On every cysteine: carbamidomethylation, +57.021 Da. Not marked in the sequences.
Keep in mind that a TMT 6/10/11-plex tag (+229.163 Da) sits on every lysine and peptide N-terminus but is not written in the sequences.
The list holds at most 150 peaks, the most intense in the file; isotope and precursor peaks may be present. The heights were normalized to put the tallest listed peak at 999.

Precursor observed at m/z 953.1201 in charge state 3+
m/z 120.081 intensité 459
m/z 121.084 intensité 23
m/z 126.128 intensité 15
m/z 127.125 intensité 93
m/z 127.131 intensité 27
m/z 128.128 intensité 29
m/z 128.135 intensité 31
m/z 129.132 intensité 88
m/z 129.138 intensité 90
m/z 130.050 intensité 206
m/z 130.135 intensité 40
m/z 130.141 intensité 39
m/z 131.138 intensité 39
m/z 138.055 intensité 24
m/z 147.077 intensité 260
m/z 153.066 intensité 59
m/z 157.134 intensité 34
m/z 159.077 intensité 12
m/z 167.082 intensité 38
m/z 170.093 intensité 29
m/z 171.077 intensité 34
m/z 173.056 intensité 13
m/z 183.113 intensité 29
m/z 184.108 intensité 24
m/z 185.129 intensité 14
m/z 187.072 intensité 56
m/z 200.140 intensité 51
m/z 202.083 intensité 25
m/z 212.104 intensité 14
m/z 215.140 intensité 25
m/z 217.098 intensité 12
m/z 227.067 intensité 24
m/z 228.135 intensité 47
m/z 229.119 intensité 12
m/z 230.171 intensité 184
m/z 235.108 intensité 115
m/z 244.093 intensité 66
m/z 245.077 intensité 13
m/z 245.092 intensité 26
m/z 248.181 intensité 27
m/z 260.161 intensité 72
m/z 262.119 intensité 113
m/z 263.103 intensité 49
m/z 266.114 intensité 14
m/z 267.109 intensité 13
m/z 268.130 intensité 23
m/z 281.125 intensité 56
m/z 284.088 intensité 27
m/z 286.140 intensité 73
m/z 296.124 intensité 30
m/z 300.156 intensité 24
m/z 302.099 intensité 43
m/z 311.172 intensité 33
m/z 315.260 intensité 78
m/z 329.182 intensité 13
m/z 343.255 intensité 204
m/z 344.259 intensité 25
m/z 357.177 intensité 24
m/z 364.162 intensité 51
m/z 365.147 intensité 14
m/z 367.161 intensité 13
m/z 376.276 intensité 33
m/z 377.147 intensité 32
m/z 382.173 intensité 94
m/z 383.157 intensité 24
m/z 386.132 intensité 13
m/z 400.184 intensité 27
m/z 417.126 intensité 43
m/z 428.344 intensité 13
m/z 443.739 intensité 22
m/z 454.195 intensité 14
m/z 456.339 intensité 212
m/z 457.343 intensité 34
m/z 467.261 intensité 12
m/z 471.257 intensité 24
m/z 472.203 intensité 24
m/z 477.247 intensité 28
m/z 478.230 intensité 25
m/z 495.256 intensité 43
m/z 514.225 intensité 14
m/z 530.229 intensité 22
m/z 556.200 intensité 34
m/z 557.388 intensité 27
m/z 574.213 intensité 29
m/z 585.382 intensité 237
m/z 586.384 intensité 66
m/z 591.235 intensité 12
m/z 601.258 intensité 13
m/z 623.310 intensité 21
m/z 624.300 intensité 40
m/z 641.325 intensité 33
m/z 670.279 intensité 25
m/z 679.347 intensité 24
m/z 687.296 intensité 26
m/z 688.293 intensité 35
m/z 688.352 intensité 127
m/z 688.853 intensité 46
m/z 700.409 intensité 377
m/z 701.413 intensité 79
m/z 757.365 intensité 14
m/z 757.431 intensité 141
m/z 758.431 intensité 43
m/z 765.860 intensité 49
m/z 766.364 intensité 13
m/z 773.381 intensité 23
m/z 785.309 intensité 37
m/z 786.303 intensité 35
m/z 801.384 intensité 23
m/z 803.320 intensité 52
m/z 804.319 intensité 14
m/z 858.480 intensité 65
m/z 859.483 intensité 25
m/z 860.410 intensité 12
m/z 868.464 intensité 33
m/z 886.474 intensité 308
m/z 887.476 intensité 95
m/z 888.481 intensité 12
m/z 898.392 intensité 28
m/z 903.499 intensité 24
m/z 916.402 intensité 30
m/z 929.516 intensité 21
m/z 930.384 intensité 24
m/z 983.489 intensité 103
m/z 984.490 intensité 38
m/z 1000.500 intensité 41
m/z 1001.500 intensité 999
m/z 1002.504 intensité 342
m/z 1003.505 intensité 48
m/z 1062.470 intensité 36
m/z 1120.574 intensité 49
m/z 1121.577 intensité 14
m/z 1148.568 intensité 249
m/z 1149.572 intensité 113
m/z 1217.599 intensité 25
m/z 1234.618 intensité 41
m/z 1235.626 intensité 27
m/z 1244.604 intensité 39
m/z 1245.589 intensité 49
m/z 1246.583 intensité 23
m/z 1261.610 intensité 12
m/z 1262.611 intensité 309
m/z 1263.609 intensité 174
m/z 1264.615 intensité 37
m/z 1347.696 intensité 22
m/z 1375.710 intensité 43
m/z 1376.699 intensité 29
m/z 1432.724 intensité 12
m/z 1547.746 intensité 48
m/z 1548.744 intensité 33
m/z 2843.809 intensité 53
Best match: LLEDGEDFNLGDALDSSNSM[Oxidation]QTIQ - 90%
Mods: oxidation on M20
Explained intensity: 77%
Bonds covered: 13 of 23
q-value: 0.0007
Protein match: Keratin, type I cytoskeletal 18 (KRT18, P05783)
Taxon: Homo sapiens
Observed mass: 2856.338 Da
Specificity: one end was not made by the enzyme
Marked peaks: 147.077 (y1), 260.161 (y2), 343.255 (b1), 456.339 (b2), 585.382 (b3), 700.409 (b4), 757.431 (b5), 886.474 (b6), 1001.500 (b7), 1148.568 (b8), 1262.611 (b9), 1432.724 (b11), 1547.746 (b12), 471.257 (y4-H2O), 773.381 (y7-CH4SO), 860.410 (y8-CH4SO), 1062.470 (y10-CH4SO), 868.464 (b6-H2O), 983.489 (b7-H2O), 1244.604 (b9-H2O), 1245.589 (b9-NH3), 315.260 (a1), 428.344 (a2), 557.388 (a3), 858.480 (a6), 1120.574 (a8), 1234.618 (a9), 157.134 (AL-CO internal), 159.077 (GE-CO internal), 173.056 (DG internal), 185.129 (AL internal), 187.072 (GE internal), 200.140 (NL-CO internal), 202.083 (SN internal), 215.140 (TI internal), 227.067 (ED-H2O internal), 228.135 (NL internal), 229.119 (LD internal), 235.108 (DF-CO internal), 244.093 (GDA internal), 245.077 (ED internal), 262.119 (FN internal), 263.103 (DF internal), 284.088 (EDG-H2O internal), 286.140 (LGD internal), 300.156 (DAL internal), 302.099 (EDG internal), 357.177 (LGDA internal), 377.147 (DFN internal), 400.184 (NLGD internal), 417.126 (DGED internal), 120.081 (imm(F)), 230.171 (tag ion), 126.128 (reporter ion), 127.125 (reporter ion), 127.131 (reporter ion), 128.128 (reporter ion), 128.135 (reporter ion), 129.132 (reporter ion), 129.138 (reporter ion), 130.135 (reporter ion), 130.141 (reporter ion), 131.138 (reporter ion), 121.084 (imm(F) M+1), 344.259 (b1 M+1), 457.343 (b2 M+1), 586.384 (b3 M+1), 701.413 (b4 M+1), 758.431 (b5 M+1), 859.483 (a6 M+1), 887.476 (b6 M+1), 888.481 (b6 M+2), 984.490 (b7-H2O M+1), 1002.504 (b7 M+1), 1003.505 (b7 M+2), 1121.577 (a8 M+1), 1149.572 (b8 M+1), 1235.626 (a9 M+1), 1246.583 (b9-NH3 M+1), 1263.609 (b9 M+1), 1264.615 (b9 M+2), 1548.744 (b12 M+1)

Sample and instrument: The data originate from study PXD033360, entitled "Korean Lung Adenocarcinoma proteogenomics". The origin of the sample is Homo sapiens. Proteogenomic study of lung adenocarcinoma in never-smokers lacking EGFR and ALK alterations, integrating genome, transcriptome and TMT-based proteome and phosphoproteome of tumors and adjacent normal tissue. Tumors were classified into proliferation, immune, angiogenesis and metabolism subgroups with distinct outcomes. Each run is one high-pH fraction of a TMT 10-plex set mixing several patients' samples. Sample conditions: material: lung tissue; clinical group: never-smoker lung adenocarcinoma without EGFR or ALK alteration; extract: tryptic peptides, high-pH reversed-phase fraction, global proteome; fraction: 19. The proteins had been digested by trypsin. Mass spectrometer: Q Exactive. Fragmentation method: HCD.